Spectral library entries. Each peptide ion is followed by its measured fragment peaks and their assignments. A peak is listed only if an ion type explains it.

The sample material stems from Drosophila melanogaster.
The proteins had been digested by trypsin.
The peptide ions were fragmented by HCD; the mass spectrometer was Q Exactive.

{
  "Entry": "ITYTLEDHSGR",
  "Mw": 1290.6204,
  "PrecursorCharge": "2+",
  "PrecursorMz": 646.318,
  "m_z": [102.0552,110.0716,136.0756,158.0923,175.1189,187.1438,197.1283,215.1391,225.1232,237.1227,243.1347,265.1171,360.1916,456.2314,457.7177,539.2446,571.2591,700.2982,813.3868,836.3940,914.4310,1077.4901,1178.5530],
  "rel_int": [0.360,0.481,1.000,0.120,0.718,0.432,0.418,0.610,0.142,0.350,0.118,0.134,0.152,0.515,0.187,0.142,0.282,0.471,0.398,0.231,0.547,0.406,0.193],
  "ann": ["immonium E","immonium H","immonium Y","y1-NH3","y1","a2","b2-H2O","b2","int(LE-H2O)","int(TY-CO)","int(LE)","int(TY)","b3-H2O","y4","y8^2","y9^2","y5","y6","y7","b7","y8","y9","y10"]
}
ID confidence: very high, 99%